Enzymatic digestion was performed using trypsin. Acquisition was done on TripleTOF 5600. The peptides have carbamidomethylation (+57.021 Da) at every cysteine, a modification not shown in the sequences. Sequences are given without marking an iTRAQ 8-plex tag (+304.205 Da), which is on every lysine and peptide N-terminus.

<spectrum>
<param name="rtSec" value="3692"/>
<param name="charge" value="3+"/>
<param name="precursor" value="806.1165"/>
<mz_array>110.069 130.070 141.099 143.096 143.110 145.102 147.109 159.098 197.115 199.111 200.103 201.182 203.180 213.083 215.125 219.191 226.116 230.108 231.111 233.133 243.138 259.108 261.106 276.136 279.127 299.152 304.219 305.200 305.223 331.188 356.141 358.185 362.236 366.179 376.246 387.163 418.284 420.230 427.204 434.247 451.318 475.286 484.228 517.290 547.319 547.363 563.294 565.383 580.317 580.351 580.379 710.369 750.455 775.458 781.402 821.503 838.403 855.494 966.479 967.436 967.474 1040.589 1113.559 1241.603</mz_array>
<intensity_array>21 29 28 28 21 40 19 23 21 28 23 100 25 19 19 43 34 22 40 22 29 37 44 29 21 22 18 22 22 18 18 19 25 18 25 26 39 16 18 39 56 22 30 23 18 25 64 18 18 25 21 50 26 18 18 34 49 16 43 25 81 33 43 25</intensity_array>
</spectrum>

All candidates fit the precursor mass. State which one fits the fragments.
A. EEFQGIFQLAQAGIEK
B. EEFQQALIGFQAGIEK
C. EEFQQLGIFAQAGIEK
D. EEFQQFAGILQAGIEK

EEFQQFAGILQAGIEK, choice D. Matched fragment ions of the b and y series: 8 for A, 9 for B, 9 for C and 11 for D.

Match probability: 99%
What each peak is: 563.294 b(2); 451.318 y(1); 710.369 b(3); 966.479 b(5); 1113.559 b(6); 434.247 b(1); 821.503 y(5); 276.136 internal FAG; 750.455 y(4); 580.351 y(2); 1241.603 b(8); 475.286 y(6)++